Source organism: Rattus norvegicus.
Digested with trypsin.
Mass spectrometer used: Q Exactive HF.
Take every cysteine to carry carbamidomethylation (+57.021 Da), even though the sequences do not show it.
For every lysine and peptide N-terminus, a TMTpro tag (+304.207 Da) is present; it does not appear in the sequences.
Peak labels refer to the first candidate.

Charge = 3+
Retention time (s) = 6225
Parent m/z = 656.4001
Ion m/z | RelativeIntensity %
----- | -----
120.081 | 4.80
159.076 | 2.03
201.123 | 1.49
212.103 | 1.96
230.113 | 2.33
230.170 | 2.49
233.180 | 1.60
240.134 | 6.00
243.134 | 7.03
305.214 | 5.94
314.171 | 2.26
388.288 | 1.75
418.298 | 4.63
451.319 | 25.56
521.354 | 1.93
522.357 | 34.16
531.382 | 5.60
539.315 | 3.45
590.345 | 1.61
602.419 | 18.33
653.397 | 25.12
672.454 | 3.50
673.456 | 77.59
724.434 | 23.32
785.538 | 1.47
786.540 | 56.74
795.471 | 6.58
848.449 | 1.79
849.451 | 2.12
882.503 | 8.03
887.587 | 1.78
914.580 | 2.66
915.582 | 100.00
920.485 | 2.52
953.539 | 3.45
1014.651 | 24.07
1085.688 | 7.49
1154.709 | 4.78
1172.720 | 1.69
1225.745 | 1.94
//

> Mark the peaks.
internal-AS 159.08 | internal-ASA-H2O 212.10 | internal-ASA 230.11 | internal-LE 243.13 | tag ion 305.21 | internal-ALE 314.17 | b1 418.30 | y1 451.32 | y2 522.36 | b2 531.38 | b3 602.42 | y3 653.40 | b4 673.46 | y4 724.43 | b5 786.54 | y5 795.47 | y6 882.50 | a6 887.59 | b6 915.58 | y7 953.54 | b7 1014.65 | b8 1085.69 | b9-H2O 1154.71 | b9 1172.72 | b10-H2O 1225.75

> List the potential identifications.
LLAALEVASAAMAK
ID confidence: 99%
Also possible: none close

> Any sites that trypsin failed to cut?
The peptide contains none.

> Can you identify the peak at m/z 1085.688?
m/z 1085.688, ion b8, the first 8 residues (LLAALEVA), charge 1+.